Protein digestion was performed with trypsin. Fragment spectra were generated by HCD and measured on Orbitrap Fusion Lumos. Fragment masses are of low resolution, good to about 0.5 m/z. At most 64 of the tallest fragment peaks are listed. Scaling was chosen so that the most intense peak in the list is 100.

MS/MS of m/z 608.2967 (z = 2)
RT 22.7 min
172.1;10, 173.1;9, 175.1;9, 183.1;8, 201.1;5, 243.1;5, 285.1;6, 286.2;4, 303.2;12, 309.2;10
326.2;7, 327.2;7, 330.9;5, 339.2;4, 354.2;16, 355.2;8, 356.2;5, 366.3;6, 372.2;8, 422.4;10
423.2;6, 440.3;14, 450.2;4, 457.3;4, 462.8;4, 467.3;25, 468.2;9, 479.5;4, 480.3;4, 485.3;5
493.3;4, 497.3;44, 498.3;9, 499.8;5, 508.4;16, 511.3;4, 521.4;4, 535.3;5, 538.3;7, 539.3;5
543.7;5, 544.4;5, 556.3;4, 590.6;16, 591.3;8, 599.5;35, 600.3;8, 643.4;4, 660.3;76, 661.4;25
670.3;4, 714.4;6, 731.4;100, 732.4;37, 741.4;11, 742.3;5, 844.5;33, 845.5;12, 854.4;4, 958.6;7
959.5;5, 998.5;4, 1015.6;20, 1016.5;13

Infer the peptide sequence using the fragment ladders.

Precursor m/z = 608.2967, charge = 2+, neutral mass = 1214.579 Da.

y ions read from the C-terminal end; the starting point is water plus a proton (19.018):
y1 175.1: +156.1 = R
y2 303.2: +128.1 = K/Q
y3 440.3: +137.1 = H
y4 497.3: +57.0 = G
y5 660.3: +163.0 = Y
y6 731.4: +71.1 = A
y7 844.5: +113.1 = L/I
y8 958.6: +114.1 = N
y9 1015.6: +57.0 = G
Subtracting the last y ion from MH+: 200.0 = maybe A + E, or C + P, or L/I + S, or T + V; order not shown

b series, N-terminal end first, starting from the mass of a proton (1.007):
b2 201.1: +200.1 = maybe A + E, or C + P, or L/I + S, or T + V; order not shown
b4 372.2: +171.1 = maybe G + N; order not shown
b5 485.3: +113.1 = L/I
b6 556.3: +71.0 = A

What the steps support is {200.1}GNLAYGH(K/Q)R; they leave the rest open. Mass does not tell L from I, so L stands for either.

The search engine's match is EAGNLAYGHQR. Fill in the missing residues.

The gap of 200.1 is EA, calculated 200.080.
Total: 1214.579 Da calculated, 1214.579 Da from the precursor.

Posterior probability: 0.99
Fragment annotation: 175.1 [y1] | 183.1 [b2-H2O] | 201.1 [b2] | 285.1 [y2-H2O] | 303.2 [y2] | 330.9 [y5++] | 354.2 [b4-H2O] | 366.3 [y6++] | 372.2 [b4] | 440.3 [y3] | 467.3 [b5-H2O] | 485.3 [b5] | 497.3 [y4] | 498.3 [y4 M+1] | 508.4 [y9++] | 538.3 [b6-H2O] | 556.3 [b6] | 599.5 [p-H2O++] | 643.4 [y5-NH3] | 660.3 [y5] | 661.4 [y5 M+1] | 714.4 [y6-NH3] | 731.4 [y6] | 732.4 [y6 M+1] | 844.5 [y7] | 845.5 [y7 M+1] | 958.6 [y8] | 998.5 [y9-NH3] | 1015.6 [y9] | 1016.5 [y9 M+1]